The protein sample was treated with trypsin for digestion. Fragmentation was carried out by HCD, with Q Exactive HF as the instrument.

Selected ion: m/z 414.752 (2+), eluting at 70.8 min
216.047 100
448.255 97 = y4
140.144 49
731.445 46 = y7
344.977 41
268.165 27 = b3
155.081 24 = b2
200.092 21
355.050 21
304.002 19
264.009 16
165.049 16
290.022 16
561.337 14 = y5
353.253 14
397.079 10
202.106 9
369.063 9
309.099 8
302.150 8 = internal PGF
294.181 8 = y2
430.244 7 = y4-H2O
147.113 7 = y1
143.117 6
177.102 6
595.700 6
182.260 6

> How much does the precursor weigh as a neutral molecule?
By the relation M = (m/z − 1.00728) × 2, M is 827.489 Da.

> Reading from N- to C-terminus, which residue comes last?
Lysine, symbol K.

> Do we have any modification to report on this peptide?
No, none to report.

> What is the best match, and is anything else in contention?
PGLIPGFK (prob. 99%)